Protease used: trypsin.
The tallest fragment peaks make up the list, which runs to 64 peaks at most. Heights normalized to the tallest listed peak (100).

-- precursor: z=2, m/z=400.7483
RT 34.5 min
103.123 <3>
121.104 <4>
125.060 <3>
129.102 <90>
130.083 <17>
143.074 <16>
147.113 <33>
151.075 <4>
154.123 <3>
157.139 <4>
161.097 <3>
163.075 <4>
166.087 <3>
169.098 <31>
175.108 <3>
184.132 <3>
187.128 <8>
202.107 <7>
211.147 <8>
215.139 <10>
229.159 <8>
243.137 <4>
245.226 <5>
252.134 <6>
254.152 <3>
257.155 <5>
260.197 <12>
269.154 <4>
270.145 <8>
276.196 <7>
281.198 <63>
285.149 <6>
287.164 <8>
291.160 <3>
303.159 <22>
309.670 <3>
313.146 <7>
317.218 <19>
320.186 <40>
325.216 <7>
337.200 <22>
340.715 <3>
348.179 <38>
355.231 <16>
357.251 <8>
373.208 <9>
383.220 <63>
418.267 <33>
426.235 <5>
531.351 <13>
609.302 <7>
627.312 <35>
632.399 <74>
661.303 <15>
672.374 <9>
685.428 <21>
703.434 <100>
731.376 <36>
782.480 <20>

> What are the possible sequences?
PATITGLK
How sure: 99%

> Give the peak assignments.
129.102 (y1-18); 147.113 (y1); 169.098 (b2); 252.134 (b3-18); 260.197 (y2); 270.145 (b3); 317.218 (y3); 373.208 (int TITG); 418.267 (y4); 531.351 (y5); 632.399 (y6); 685.428 (y7-18); 703.434 (y7)

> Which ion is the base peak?
The peak at m/z 703.434 is the ion y7, which here means the last 7 residues (ATITGLK), charge 1+.

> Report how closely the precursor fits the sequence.
Expected m/z 400.7475; deviation +2.1 ppm.

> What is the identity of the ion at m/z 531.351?
The peak at m/z 531.351 is the ion y5, which here means the last 5 residues (ITGLK), charge 1+.

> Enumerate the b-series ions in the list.
b2 and b3.